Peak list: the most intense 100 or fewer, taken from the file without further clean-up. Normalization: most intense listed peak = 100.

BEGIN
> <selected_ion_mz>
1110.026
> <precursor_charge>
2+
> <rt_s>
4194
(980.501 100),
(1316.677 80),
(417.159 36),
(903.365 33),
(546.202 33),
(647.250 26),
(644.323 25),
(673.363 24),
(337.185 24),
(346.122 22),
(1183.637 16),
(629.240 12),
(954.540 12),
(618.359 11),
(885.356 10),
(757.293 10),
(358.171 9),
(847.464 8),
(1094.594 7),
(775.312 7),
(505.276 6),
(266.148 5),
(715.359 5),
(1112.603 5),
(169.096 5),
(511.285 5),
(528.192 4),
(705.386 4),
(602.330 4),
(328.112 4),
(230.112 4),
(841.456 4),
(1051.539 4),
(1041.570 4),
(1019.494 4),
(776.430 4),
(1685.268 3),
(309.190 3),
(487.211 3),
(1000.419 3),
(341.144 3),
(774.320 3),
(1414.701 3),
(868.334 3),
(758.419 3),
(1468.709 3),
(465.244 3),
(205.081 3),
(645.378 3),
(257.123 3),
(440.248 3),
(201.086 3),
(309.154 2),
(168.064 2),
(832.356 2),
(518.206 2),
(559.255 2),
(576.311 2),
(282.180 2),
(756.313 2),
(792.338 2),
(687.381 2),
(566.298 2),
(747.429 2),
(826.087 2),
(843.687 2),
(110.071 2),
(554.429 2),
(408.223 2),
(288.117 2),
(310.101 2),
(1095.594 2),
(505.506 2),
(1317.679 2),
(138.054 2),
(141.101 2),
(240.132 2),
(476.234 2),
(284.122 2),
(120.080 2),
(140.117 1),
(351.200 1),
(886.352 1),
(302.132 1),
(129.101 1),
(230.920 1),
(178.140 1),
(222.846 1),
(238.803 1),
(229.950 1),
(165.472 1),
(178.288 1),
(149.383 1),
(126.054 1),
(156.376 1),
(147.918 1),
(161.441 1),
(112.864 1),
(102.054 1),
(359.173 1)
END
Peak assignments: [(205.081, "y2+"), (476.234, "y5+"), (644.323, "y7+"), (715.359, "y8+"), (980.501, "y11+"), (1051.539, "y12+"), (1316.677, "y15+"), (346.122, "b3+"), (417.159, "b4+"), (546.202, "b5+"), (647.250, "b6+"), (775.312, "b7+"), (903.365, "b8+"), (1000.419, "b9+"), (328.112, "b3-H2O+"), (528.192, "b5-H2O+"), (629.240, "b6-H2O+"), (757.293, "b7-H2O+"), (885.356, "b8-H2O+"), (102.054, "a1+"), (518.206, "a5+"), (141.101, "int PA-CO"), (169.096, "int PA"), (201.086, "int EA"), (230.112, "int TQ"), (240.132, "int PAA"), (257.123, "int QQ"), (266.148, "int PPA"), (282.180, "int PAL"), (284.122, "int AET-H2O"), (288.117, "int SEA"), (302.132, "int AET"), (337.185, "int PPAA"), (358.171, "int TQQ"), (408.223, "int PAAPA"), (440.248, "int PALSA"), (487.211, "int ETQQ"), (505.276, "int PAAPPA"), (511.285, "int PALSAA"), (359.173, "int TQQ iso1"), (886.352, "b8-H2O+ iso1"), (1317.679, "y15+ iso1")]
Suggested sequence: [Acetyl]-SSEAETQQPPAAPPAAPALSAAD - high, 99%
Modifications: acetylation on the N-terminus | Calculated monoisotopic mass: 2218.0390 Da | Explained intensity: 72% | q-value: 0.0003 | From protein: Y-box-binding protein 1 (YBX1, P67808) | Observed mass: 2218.037 Da | Order not fixed by the main ion series: S1-E3, P10-A11, P13-A15, P17-A18, L19-A21, A22-D23

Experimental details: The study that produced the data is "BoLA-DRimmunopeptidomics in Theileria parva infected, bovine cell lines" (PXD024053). The sample was obtained from Bos taurus. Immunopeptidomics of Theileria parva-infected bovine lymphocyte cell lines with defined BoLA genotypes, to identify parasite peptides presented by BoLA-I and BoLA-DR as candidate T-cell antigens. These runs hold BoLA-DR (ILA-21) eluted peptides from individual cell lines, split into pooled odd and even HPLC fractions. Prep note: protease digestion skipped.